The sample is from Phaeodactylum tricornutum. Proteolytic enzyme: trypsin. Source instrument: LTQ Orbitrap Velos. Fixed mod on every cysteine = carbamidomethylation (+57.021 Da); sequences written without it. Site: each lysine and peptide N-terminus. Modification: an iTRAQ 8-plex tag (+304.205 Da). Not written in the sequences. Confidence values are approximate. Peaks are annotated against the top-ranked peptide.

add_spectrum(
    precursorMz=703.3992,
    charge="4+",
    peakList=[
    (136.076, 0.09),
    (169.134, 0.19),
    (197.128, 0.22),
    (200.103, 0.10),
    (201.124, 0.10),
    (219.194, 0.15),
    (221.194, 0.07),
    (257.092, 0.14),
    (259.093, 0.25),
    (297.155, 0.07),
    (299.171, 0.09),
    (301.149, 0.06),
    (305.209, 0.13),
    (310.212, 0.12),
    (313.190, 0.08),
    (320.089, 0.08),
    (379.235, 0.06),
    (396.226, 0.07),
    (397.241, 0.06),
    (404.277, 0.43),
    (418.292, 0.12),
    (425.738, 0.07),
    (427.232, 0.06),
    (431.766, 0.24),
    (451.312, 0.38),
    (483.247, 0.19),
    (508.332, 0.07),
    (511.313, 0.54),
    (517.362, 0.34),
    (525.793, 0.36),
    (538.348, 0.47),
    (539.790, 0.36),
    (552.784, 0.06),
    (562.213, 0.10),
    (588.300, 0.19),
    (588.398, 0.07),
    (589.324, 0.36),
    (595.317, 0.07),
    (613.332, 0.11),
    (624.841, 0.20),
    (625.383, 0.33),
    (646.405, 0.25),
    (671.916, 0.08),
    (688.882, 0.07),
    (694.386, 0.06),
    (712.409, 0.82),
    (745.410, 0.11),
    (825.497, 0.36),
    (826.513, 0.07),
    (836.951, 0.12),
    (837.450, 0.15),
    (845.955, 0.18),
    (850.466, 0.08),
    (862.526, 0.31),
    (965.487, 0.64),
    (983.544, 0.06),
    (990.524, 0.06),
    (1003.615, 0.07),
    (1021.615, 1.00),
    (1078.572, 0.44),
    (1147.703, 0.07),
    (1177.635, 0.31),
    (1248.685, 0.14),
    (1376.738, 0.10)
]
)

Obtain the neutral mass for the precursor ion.
Evaluating 4 × (m/z − 1.00728) gives 2809.568 Da.

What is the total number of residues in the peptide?
Length: 21 residues.

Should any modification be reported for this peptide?
Yes, it bears oxidation on M5.

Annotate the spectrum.
451.312 = y1 +K, 538.348 = y2 +S, 625.383 = y3 +S, 313.190 = y3 2+, 712.409 = y4 +S, 825.497 = y5 +I, 1021.615 = y7 +PV, 511.313 = y7 2+, 404.277 = b1 +V, 517.362 = b2 +I, 646.405 = b3 +E, 850.466 = b5 +GM[+15.9949], 965.487 = b6 +D, 1078.572 = b7 +I, 1177.635 = b8 +V, 1248.685 = b9 +A, 1376.738 = b10 +Q, 1003.615 = y7-H2O, 169.134 = internal VP-CO, 197.128 = internal VP, 200.103 = internal AQ, 201.124 = internal IS, 299.171 = internal VAQ, 301.149 = internal NSV, 310.212 = internal PVI, 320.089 = internal GM[+15.9949]D, 397.241 = internal PVIS, 305.209 = tag ion

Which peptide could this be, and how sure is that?
VIEGM[+15.9949]DIVAQLNSVPVISSSK (very strong, 99%)

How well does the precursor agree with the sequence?
Since the calculated m/z is 703.4003, the error works out to -1.5 ppm.

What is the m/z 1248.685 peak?
The ion b9 accounts for m/z 1248.685: the first 9 residues (VIEGMDIVA), charge 1+.

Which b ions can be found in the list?
b1, b2, b3, b5, b6, b7, b8, b9 and b10.

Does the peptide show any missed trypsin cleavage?
None.